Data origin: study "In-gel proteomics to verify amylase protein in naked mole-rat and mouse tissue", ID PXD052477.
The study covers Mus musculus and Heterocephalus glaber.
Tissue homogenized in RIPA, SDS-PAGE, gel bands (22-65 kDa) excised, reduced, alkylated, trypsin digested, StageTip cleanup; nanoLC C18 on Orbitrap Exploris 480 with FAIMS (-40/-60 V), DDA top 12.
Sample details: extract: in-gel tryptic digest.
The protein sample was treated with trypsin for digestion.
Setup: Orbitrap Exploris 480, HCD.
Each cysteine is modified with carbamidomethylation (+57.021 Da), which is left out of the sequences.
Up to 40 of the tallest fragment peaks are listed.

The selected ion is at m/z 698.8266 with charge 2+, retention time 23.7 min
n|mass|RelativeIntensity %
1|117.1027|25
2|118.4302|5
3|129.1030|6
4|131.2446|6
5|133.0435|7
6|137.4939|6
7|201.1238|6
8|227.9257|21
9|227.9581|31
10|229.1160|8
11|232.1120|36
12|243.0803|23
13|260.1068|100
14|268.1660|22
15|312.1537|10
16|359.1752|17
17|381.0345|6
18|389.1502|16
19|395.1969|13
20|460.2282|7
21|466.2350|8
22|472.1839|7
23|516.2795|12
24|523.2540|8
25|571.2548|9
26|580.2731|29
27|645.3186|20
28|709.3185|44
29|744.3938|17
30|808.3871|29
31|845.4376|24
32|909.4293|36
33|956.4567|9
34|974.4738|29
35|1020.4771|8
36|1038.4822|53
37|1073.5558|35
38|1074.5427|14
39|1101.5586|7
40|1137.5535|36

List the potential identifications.
1. VCVETVEGGAM(ox)TK, probability 0.99

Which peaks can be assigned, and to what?
260.11 = b_2, 1038.48 = y_10, 709.32 = y_7, 1137.55 = y_11, 909.43 = y_9, 232.11 = a_2, 1073.56 = y_11-CH4SO, 808.39 = y_8, 580.27 = y_6, 974.47 = y_10-CH4SO, 845.44 = y_9-CH4SO, 645.32 = y_7-CH4SO, 744.39 = y_8-CH4SO, 359.18 = b_3, 389.15 = int. CVE, 395.20 = y_3, 516.28 = y_6-CH4SO, 571.25 = b_5-H2O, 1020.48 = y_10-H2O, 523.25 = y_5, 466.24 = y_4, 133.04 = immonium C(cam), 129.10 = y_1-H2O, 201.12 = int. TV